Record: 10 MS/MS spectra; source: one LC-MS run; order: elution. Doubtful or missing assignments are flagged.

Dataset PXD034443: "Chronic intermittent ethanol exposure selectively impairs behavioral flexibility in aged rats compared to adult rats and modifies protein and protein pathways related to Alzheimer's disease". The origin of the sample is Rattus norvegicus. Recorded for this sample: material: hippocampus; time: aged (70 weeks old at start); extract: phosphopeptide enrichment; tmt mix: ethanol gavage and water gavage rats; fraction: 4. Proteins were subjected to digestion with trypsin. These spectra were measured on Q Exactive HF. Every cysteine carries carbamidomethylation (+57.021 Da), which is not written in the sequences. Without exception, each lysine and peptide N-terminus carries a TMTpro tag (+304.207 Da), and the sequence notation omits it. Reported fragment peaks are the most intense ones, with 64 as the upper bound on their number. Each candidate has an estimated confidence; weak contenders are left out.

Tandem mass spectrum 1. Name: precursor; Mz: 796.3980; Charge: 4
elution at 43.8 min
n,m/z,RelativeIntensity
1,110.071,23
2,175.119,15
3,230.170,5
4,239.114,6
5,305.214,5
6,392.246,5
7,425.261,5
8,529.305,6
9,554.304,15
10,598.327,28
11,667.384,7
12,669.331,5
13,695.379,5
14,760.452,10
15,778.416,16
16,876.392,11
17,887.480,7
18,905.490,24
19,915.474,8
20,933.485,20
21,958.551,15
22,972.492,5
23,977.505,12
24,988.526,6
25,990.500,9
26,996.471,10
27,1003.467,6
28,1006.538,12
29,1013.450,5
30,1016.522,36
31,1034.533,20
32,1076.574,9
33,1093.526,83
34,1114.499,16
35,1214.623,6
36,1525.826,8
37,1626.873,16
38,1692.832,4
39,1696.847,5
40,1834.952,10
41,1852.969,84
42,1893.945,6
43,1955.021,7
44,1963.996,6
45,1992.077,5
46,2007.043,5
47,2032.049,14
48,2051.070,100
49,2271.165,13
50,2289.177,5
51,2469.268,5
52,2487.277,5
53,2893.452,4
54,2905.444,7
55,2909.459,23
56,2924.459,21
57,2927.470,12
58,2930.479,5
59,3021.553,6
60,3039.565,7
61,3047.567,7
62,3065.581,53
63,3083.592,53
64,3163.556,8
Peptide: SHS(+79.97)PTHTPTPETKPPTEDELHR
Confidence in the match: almost certain, 99%
Competing matches: none in contention
Modified residues: phosphorylation on S3 | Intensity explained: 58%
Fragment assignments:
110.071	immonium H
175.119	y1
239.114	int. TH
305.214	intact tag
392.246	b1
425.261	y3
529.305	b2
554.304	y4
598.327	b3-H3PO4
669.331	y5
695.379	b4-H3PO4
760.452	int. PETK
876.392	b5-H2O
933.485	b6-H3PO4
958.551	int. PTPETK
977.505	y14++
996.471	y8
1013.450	b6-H2O
1034.533	b7-H3PO4
1093.526	y9
1114.499	b7-H2O
1525.826	y10
1626.873	y11
1834.952	y13-H2O
1852.969	y13
1992.077	b13-H3PO4
2051.070	y15
2271.165	y17-H2O
2289.177	y17
2469.268	y19-H2O
2487.277	y19

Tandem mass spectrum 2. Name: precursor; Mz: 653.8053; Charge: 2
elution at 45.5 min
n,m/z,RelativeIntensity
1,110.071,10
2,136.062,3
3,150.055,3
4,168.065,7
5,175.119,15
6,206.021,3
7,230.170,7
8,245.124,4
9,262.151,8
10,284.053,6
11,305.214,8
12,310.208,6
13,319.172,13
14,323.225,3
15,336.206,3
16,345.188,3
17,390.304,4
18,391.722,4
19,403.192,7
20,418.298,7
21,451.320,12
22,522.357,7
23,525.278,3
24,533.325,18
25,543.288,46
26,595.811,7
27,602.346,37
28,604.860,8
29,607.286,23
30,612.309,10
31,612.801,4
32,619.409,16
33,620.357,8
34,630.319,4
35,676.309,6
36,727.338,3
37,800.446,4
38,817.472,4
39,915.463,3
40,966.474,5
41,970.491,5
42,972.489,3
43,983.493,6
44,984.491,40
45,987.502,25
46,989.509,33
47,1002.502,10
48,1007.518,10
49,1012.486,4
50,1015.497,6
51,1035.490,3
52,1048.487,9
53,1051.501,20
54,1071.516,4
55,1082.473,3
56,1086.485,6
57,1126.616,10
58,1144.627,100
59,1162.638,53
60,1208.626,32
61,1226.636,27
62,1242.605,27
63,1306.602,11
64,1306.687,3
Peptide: LDS(+79.97)PTM(+15.99)SR
Confidence in the match: almost certain, 98%
Competing matches: none in contention
Modified residues: phosphorylation on S3 and oxidation on M6 | Intensity explained: 24%
Fragment assignments:
175.119	y1
245.124	y2-NH3
262.151	y2
305.214	intact tag
345.188	y3-CH4SO
390.304	a1
418.298	b1
533.325	b2
543.288	y5-CH4SO
602.346	b3-H3PO4
607.286	y5
676.309	y6-H3PO4
800.446	b5-H3PO4
1306.602	prec

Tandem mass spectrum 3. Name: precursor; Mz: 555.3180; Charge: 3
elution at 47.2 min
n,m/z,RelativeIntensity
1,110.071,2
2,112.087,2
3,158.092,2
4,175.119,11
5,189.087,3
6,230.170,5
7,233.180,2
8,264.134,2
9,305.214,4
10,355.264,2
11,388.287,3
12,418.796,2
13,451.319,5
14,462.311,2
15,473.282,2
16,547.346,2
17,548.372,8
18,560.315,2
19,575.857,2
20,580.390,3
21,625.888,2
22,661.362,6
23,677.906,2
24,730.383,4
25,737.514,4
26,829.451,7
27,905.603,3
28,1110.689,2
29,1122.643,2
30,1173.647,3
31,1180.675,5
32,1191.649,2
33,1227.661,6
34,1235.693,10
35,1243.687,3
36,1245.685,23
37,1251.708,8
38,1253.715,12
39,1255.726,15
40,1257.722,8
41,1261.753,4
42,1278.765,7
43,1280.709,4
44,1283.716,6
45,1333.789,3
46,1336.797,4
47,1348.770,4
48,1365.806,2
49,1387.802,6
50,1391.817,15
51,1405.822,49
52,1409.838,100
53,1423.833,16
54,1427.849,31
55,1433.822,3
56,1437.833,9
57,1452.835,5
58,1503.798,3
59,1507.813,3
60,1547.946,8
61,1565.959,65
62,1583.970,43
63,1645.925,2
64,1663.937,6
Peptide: KVS(+79.97)TSGQIR
Confidence in the match: highly likely, 85%
Competing matches: none in contention
Modified residues: phosphorylation on S3 | Intensity explained: 12%
Fragment assignments:
112.087	immonium R-NH3
158.092	y1-NH3
175.119	y1
305.214	intact tag
418.796	b2++
473.282	y4
547.346	b5-H3PO4++
560.315	y5
575.857	b6-H3PO4++
661.362	y6
730.383	y7-H3PO4
737.514	b1
829.451	y8-H3PO4
905.603	b3-H3PO4
1173.647	b5-H2O
1278.765	b7-H3PO4
1663.937	prec

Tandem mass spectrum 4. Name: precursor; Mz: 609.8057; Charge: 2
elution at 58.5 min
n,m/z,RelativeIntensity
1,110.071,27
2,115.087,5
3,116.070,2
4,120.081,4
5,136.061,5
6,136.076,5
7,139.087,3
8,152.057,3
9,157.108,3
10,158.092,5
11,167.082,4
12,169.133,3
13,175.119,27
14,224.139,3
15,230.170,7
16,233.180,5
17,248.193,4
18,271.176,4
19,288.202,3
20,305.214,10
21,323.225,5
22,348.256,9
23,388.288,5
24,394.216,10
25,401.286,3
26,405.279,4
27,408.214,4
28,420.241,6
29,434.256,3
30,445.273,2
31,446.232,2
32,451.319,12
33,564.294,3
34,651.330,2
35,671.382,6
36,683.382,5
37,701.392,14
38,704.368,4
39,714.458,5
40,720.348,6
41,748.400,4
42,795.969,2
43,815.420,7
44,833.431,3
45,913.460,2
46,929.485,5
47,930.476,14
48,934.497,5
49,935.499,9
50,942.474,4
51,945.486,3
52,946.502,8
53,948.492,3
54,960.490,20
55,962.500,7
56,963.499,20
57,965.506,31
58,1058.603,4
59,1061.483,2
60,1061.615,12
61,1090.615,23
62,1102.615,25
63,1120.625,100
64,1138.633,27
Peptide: DSGSS(+79.97)LIR
Confidence in the match: more likely than not, 80%
Competing matches: DSGS(+79.97)SLIR (less likely, 10%)
The fragments leave the site open.
Fragment assignments, assuming the first:
157.108	y1-H2O
158.092	y1-NH3
175.119	y1
271.176	y2-NH3
288.202	y2
305.214	intact tag
401.286	y3
420.241	b1
564.294	b3
651.330	b4
701.392	y7-H3PO4
720.348	b5-H3PO4
833.431	b6-H3PO4

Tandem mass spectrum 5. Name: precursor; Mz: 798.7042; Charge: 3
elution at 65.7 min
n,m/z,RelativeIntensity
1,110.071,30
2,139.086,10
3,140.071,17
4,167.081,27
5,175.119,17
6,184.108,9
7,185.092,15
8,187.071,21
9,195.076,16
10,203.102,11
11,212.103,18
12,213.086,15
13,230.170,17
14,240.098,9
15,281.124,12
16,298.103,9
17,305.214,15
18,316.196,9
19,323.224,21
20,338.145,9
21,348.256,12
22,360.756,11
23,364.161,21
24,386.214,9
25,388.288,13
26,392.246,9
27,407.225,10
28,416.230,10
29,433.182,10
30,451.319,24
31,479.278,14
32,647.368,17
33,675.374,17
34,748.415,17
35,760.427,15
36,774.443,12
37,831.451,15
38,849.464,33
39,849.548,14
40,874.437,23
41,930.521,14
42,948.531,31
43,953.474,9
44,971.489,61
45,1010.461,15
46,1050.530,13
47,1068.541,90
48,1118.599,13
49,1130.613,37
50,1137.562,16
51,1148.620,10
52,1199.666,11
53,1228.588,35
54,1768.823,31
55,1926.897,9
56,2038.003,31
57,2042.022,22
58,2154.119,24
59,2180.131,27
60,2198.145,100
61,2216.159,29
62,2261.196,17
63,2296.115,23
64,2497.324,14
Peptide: RTS(+79.97)ETSIS(+79.97)PPGSSIGSPNR
Confidence in the match: about even, 55%
Competing matches: RT(+79.97)SETSIS(+79.97)PPGSSIGSPNR (less likely, 30%)
The fragments leave the site open.
Fragment assignments, assuming the first:
175.119	y1
305.214	intact tag
316.196	b3-H3PO4++
386.214	y3
760.427	b4-H3PO4
874.437	y9
953.474	y10-H2O
971.489	y10
1050.530	y11-H2O
1068.541	y11
1137.562	y12-H3PO4
1228.588	b8-H3PO4

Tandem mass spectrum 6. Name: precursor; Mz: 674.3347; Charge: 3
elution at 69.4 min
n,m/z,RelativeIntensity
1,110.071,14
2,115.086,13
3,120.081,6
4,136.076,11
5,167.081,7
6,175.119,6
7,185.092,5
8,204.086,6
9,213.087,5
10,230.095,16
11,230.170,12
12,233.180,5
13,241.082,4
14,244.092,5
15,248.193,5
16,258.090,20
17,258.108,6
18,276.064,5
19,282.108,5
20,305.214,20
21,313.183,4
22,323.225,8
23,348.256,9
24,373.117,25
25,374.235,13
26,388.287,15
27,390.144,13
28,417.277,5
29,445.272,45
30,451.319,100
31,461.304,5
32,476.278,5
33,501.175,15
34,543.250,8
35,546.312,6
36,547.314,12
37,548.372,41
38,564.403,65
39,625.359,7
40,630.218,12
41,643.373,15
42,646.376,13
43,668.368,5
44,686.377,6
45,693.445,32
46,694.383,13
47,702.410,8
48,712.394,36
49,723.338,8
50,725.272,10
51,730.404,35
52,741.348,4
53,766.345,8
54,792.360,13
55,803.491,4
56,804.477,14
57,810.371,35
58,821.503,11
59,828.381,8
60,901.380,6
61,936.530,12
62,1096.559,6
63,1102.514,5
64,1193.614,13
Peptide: S(+79.97)APTSPCDQELK
Confidence in the match: almost certain, 99%
Competing matches: none in contention
Modified residues: phosphorylation on S1 | Intensity explained: 61%
Fragment assignments:
167.081	int. SP-H2O
185.092	int. SP
230.095	int. PC-CO
244.092	int. DQ
258.090	int. PC
258.108	int. QE
276.064	int. CD
305.214	intact tag
373.117	int. PCD
445.272	b2-H3PO4
451.319	y1
501.175	int. PCDQ
543.250	b2
564.403	y2
630.218	int. PCDQE
643.373	b4-H3PO4
693.445	y3
723.338	b4-H2O
730.404	b5-H3PO4
741.348	b4
803.491	y4-H2O
804.477	y4-NH3
810.371	b5-H2O
821.503	y4
828.381	b5
936.530	y5
1096.559	y6
1102.514	b8-H3PO4
1193.614	y7

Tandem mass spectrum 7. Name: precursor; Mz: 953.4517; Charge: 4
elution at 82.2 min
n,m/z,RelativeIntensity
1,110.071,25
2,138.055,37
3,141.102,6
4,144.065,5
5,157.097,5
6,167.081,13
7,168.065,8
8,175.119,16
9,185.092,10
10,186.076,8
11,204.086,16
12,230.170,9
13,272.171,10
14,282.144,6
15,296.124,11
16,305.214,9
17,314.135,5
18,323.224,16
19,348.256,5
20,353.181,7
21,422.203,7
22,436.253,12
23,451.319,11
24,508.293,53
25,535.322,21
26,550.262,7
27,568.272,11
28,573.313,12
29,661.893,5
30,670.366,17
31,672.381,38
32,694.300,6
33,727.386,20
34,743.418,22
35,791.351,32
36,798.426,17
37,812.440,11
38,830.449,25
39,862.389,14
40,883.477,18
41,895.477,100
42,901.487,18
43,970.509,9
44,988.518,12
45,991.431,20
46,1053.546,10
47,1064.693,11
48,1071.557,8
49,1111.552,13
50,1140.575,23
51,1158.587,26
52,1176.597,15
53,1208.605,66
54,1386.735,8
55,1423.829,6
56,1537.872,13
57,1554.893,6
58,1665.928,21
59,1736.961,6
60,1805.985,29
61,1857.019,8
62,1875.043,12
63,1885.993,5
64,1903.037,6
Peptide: LKVDEETNQAS(+79.97)PFEGGESNVEAPSTSEDR
Confidence in the match: more likely than not, 75%
Competing matches: LKVDEETNQASPFEGGES(+79.97)NVEAPSTSEDR (less likely, 15%)
The fragments leave the site open.
Fragment assignments, assuming the first:
175.119	y1
305.214	intact tag
661.893	b6++
694.300	y6
791.351	y7
862.389	y8
991.431	y9
1064.693	b4
1423.829	b7
1537.872	b8
1665.928	b9
1736.961	b10
1805.985	b11-H3PO4
1903.037	b12-H3PO4

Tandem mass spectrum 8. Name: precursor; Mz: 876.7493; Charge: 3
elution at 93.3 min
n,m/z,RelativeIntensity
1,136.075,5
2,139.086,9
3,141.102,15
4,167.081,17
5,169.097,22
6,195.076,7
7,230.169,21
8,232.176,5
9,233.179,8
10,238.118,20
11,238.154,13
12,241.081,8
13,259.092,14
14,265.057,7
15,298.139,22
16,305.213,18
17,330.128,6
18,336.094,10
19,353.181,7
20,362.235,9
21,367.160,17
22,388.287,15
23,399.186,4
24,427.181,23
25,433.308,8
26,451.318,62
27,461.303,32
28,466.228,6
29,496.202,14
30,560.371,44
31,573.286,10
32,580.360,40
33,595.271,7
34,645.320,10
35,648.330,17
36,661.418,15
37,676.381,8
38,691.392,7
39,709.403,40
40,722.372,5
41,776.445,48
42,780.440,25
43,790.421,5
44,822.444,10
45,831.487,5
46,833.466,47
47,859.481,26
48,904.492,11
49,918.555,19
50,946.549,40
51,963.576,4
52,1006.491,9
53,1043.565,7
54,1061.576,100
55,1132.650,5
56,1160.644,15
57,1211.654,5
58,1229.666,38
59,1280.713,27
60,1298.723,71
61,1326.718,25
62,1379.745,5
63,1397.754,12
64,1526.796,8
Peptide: EIEIDY(+79.97)TGTEPSSPCNK
Confidence in the match: about even, 60%
Competing matches: EIEIDYTGTEPSS(+79.97)PCNK (less likely, 20%)
The fragments leave the site open.
Fragment assignments, assuming the first:
136.075	immonium Y
305.213	intact tag
433.308	y1-H2O
451.318	y1
676.381	b3
822.444	y4
904.492	b5

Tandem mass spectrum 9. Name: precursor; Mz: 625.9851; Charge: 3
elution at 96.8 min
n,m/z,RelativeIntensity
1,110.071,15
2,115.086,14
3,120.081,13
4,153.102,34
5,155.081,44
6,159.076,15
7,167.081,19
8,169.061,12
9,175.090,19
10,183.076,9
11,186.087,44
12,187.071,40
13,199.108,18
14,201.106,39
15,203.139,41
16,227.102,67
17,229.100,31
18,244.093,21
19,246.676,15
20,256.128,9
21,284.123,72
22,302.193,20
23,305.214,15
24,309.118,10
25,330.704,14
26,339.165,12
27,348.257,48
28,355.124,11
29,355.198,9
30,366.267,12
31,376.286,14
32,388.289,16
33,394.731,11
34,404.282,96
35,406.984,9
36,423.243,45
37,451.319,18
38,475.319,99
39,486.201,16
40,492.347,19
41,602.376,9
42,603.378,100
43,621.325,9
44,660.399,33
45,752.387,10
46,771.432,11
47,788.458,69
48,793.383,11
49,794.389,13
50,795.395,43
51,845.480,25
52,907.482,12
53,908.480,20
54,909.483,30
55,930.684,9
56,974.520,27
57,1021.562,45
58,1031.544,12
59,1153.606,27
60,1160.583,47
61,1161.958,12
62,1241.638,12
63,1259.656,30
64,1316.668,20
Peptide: VAQGQGEGEVGPEMAL
Confidence in the match: almost certain, 99%
Competing matches: none in contention
Modified residues: only the fixed ones | Intensity explained: 43%
Fragment assignments:
203.139	y2
244.093	int. GEG
284.123	int. GPE
305.214	intact tag
376.286	a1
404.282	b1
475.319	b2
603.378	b3
660.399	b4
771.432	b5-NH3
788.458	b5
845.480	b6
974.520	b7
1031.544	b8
1160.583	b9
1241.638	b10-H2O
1259.656	b10
1316.668	b11

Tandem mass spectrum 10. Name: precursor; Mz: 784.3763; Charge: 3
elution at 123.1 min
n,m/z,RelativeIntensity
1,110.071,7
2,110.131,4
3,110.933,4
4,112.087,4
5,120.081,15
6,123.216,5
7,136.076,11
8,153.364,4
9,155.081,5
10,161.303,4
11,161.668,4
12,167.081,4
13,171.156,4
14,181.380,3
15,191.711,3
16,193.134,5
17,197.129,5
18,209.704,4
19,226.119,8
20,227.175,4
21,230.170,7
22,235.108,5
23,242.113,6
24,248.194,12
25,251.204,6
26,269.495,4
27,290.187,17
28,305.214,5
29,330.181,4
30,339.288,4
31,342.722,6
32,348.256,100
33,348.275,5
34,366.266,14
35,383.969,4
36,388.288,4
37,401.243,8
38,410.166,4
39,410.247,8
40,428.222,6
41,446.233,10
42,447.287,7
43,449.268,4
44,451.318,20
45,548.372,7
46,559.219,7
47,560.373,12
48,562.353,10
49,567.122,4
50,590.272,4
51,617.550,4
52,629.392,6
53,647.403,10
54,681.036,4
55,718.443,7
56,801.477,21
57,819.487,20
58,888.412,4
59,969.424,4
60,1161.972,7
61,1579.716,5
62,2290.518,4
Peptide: AALSATIFSEGQTLDS(+79.97)PQM
Confidence in the match: highly likely, 85%
Competing matches: none in contention
Modified residues: phosphorylation on S16 | Intensity explained: 43%
Fragment assignments:
120.081	immonium F
226.119	int. PQ
235.108	int. FS
305.214	intact tag
348.256	a1
447.287	b2
559.219	y5-H3PO4
560.373	b3
629.392	b4-H2O
647.403	b4
718.443	b5
801.477	b6-H2O
819.487	b6